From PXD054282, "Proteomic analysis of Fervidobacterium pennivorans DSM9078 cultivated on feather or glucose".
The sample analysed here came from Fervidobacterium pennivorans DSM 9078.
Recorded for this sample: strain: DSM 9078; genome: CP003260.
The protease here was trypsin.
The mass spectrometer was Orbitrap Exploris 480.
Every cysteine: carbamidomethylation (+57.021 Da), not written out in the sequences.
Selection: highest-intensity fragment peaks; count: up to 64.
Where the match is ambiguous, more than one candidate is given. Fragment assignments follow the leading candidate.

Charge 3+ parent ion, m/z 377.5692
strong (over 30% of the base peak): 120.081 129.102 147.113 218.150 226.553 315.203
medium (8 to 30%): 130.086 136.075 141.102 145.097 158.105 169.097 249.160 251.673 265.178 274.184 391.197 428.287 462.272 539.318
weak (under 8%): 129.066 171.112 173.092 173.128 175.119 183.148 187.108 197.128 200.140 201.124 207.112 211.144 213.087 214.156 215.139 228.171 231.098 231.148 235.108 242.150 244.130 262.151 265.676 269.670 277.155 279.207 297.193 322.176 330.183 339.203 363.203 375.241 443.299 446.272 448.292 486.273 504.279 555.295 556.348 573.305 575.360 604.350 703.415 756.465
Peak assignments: y1 147.113 | y2 218.150 | y3 315.203 | y3^2 158.105 | y4 428.287 | y5 556.348 | y7 756.465 | b2 228.171 | b3 375.241 | b4 462.272 | b5 575.360 | b6 703.415 | y1-18 129.102 | y1-17 130.086 | y2-18 200.140 | y2-17 201.124 | y3-18 297.193 | y5-17 539.318 | b2-17 211.144 | PA-28 internal 141.102 | PA internal 169.097 | FS-28 internal 207.112 | IQ-28 internal 214.156 | FS internal 235.108 | IQ internal 242.150 | QLP internal 339.203 | KFS internal 363.203 | imm F 120.081
Match: VKFSIQLPAK (0.99)
Modifications: none; Molecular formula: C54H91N13O13; Intensity explained: 65%; Source protein: Asp23/Gls24 family envelope stress response protein (Ferpe_0903, H9UBX1); Protein positions: 55-64; Protein's organism: Fervidobacterium pennivorans